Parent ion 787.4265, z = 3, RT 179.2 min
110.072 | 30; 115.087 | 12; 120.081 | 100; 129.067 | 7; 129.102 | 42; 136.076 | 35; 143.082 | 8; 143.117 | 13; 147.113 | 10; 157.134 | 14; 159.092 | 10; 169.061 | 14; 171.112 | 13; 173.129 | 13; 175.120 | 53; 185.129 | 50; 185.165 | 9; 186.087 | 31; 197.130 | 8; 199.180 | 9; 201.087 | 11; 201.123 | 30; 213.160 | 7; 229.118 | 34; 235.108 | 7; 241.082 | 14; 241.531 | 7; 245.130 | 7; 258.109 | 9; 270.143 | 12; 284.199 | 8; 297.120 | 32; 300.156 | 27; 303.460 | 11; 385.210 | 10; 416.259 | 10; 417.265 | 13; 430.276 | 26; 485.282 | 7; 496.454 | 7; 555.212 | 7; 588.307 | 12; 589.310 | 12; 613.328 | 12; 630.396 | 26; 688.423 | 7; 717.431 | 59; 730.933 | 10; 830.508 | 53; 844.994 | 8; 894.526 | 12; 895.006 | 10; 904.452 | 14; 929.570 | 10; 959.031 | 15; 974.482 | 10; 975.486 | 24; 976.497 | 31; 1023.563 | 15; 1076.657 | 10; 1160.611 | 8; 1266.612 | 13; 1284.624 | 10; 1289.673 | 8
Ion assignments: 175.120 = y1+ | 430.276 = y4+ | 630.396 = y6+ | 717.431 = y7+ | 830.508 = y8+ | 929.570 = y9+ | 1076.657 = y10+ | 730.933 = y13++ | 844.994 = y15++ | 894.526 = y16++ | 959.031 = y17++ | 1023.563 = y18++ | 1284.624 = b11+ | 169.061 = b2-H2O+ | 297.120 = b3-H2O+ | 555.212 = b5-H2O+ | 1266.612 = b11-H2O+ | 115.087 = int. AA-CO | 143.082 = int. AA | 157.134 = int. LA-CO | 173.129 = int. LS-CO | 185.129 = int. LA | 185.165 = int. VL-CO | 186.087 = int. GQ | 201.123 = int. LS | 213.160 = int. VL | 229.118 = int. EV | 258.109 = int. QE | 120.081 = imm(F)
Peptide: EGQEEVLDRLDFVLSSLAALR
Match probability: 0.99
Other candidates: -
Precursor mass error: +8.2 ppm
Intensity explained: 59%
Backbone bonds with an ion: 12 of 20
Species: Felis catus
Precursor neutral mass: 2359.258 Da
Residues whose order the peaks leave open: E1-Q3, L7-D8, R9-D11, S16-L17, A18-L20

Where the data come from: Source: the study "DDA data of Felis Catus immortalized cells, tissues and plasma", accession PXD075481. Species of origin: Felis catus. Conditions of this sample: material: brain tissue; health: healthy. Enzyme used for proteolysis: trypsin. Acquisition: HCD on Q Exactive HF.